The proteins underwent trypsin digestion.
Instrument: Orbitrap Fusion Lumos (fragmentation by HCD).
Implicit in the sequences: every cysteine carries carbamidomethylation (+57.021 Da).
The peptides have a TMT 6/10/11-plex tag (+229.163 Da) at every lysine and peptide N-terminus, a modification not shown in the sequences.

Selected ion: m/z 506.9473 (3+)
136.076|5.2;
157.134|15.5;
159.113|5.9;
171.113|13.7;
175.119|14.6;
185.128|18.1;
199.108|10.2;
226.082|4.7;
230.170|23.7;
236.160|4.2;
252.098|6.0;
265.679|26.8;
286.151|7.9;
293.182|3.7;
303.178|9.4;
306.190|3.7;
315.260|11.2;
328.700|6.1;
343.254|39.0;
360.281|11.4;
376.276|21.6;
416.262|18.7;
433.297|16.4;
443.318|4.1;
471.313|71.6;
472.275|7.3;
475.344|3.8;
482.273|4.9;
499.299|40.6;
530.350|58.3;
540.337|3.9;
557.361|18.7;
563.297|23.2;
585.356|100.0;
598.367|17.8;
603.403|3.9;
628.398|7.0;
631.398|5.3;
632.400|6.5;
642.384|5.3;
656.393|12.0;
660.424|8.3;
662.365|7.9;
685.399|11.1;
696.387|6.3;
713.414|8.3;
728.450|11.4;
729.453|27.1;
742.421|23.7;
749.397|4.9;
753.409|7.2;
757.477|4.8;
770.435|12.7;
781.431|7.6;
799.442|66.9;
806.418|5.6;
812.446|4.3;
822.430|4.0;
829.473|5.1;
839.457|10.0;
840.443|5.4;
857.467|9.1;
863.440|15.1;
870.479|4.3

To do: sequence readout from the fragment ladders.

The precursor at m/z 506.9473, charge 3+, has a neutral mass of 1517.820 Da.

In the y series, reading runs from the C-terminus and begins at water plus a proton (19.018):
y1 175.119: +156.101 = R
y2 303.178: +128.059 = Q
y3 416.262: +113.084 = L/I
y4 563.297: +147.035 = M(+15.99)
y5 662.365: +99.068 = V
y6 749.397: +87.032 = S
y7 806.418: +57.021 = G
y8 863.440: +57.022 = G
Step from the final y ion to the whole peptide (MH+): 655.39 = an unread stretch

b ladder, starting at 1.007 for a proton, read from the N-terminus:
b1 343.254: +342.247 = L/I with the terminal +229.16
b2 471.313: +128.059 = Q
b3 585.356: +114.043 = N
b4 656.393: +71.037 = A
b5 713.414: +57.021 = G
b6 770.435: +57.021 = G
b7 857.467: +87.032 = S

The sequence assigned to this spectrum is IQNAGGSVM[+15.9949]IQR, and its computed mass is 1517.819 Da. These steps cannot tell L from I.

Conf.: near certain, 99%
Peaks accounted for:
585.36 b3
471.31 b2
799.44 y8-CH4SO
499.30 y4-CH4SO
343.25 b1
230.17 cleaved tag
742.42 y7-CH4SO
563.30 y4
416.26 y3
557.36 a3
598.37 y5-CH4SO
863.44 y8
175.12 y1
770.44 b6
656.39 b4
315.26 a1
685.40 y6-CH4SO
839.46 b7-H2O
303.18 y2
857.47 b7
713.41 b5
662.37 y5
286.15 y2-NH3
753.41 b6-NH3
628.40 a4
696.39 b5-NH3
806.42 y7
840.44 b7-NH3
829.47 a7
749.40 y6
870.48 y9-CH4SO
443.32 a2